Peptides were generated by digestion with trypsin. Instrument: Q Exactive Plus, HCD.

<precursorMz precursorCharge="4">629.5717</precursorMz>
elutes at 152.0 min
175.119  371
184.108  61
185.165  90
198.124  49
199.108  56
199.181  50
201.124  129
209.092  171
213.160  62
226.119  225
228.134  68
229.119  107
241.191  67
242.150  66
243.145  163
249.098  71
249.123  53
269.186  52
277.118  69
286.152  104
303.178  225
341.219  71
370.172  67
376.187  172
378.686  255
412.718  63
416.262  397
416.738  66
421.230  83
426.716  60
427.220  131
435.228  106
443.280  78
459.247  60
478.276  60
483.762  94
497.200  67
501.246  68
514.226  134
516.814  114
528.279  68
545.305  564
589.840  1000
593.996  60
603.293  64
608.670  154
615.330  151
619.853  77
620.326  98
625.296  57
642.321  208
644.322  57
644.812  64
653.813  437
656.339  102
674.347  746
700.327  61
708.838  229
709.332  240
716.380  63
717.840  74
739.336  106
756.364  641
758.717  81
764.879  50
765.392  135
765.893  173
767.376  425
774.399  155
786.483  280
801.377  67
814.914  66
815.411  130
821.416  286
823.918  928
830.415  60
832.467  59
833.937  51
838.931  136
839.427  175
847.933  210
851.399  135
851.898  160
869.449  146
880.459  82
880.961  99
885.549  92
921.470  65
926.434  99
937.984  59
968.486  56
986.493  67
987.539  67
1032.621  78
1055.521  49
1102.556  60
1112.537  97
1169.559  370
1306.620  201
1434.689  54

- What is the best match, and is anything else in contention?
  #1 NKPTSNNLLVQHGGSFFEELQR | 0.99

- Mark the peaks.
  175.119 → y(1) +R
303.178 → y(2) +Q
416.262 → y(3) +L
545.305 → y(4) +E
674.347 → y(5) +E
821.416 → y(6) +F
968.486 → y(7) +F
1055.521 → y(8) +S
1112.537 → y(9) +G
1169.559 → y(10) +G
1306.620 → y(11) +H
653.813 → y(11) 2+
1434.689 → y(12) +Q
717.840 → y(12) 2+
767.376 → y(13) 2+ +V
823.918 → y(14) 2+ +L
880.459 → y(15) 2+ +L
243.145 → b(2) +NK
528.279 → b(5) +PTS
642.321 → b(6) +N
756.364 → b(7) +N
378.686 → b(7) 2+
869.449 → b(8) +L
435.228 → b(8) 2+
774.399 → b(15) 2+
847.933 → b(16) 2+ +F
921.470 → b(17) 2+ +F
286.152 → y(2)-NH3
656.339 → y(5)-H2O
644.812 → y(11)-H2O 2+
708.838 → y(12)-H2O 2+
709.332 → y(12)-NH3 2+
814.914 → y(14)-H2O 2+
815.411 → y(14)-NH3 2+
226.119 → b(2)-NH3
625.296 → b(6)-NH3
739.336 → b(7)-NH3
370.172 → b(7)-NH3 2+
426.716 → b(8)-NH3 2+
765.392 → b(15)-H2O 2+
765.893 → b(15)-NH3 2+
838.931 → b(16)-H2O 2+
839.427 → b(16)-NH3 2+
185.165 → internal LV-CO
199.108 → internal PT
213.160 → internal LV
228.134 → internal NL
242.150 → internal LQ
249.123 → internal FE-CO
277.118 → internal FE
341.219 → internal NLL
478.276 → internal LVQH
514.226 → internal PTSNN
880.961 → y(15) 2+ 13C

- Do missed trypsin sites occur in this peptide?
  None were missed.